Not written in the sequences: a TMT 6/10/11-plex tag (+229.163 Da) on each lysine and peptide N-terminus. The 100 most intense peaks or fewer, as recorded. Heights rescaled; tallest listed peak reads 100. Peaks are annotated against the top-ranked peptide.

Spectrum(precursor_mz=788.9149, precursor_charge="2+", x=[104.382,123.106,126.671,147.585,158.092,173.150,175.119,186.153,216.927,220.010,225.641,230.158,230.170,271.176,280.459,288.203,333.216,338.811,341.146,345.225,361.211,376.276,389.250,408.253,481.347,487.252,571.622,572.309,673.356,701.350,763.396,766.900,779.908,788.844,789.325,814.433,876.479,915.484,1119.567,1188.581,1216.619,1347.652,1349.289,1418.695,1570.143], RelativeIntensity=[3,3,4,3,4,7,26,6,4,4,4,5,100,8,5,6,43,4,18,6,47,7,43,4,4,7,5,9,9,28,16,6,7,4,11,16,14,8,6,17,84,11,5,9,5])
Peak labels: [(175.119, "y1 +R"), (288.203, "y2 +I"), (389.250, "y3 +T"), (763.396, "y7"), (876.479, "y8 +I"), (1119.567, "y10 +NE"), (1216.619, "y11 +P"), (361.211, "b1 +M"), (572.309, "b3 +PN"), (701.350, "b4 +E"), (814.433, "b5 +I"), (915.484, "b6 +T"), (1188.581, "b9 +SAD"), (158.092, "y1-NH3"), (271.176, "y2-NH3"), (487.252, "y4-NH3"), (333.216, "a1"), (673.356, "a4"), (779.908, "precursor-H2O++"), (341.146, "internal PNE"), (230.170, "cleaved tag")]
Best match: MPNEITSADTIR
Confidence in the match: 99%
Mods: only the fixed ones
Monoisotopic mass: 1575.8129 Da
Explained intensity: 80%
Bonds covered: 9 of 11
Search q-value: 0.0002
Protein match: KIAA1217 (KIAA1217, A0A8P0S9T5)
Species: Canis lupus
Measured neutral mass: 1575.815 Da
Order not shown by the fragments: S7-D9

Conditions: Derived from Canis lupus familiaris. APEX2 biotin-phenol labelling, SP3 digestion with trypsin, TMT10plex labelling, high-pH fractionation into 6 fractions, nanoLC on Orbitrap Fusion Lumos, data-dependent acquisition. Recorded for this sample: strain: MDCK-II. Digestion was done with trypsin. Data were collected on Orbitrap Fusion Lumos.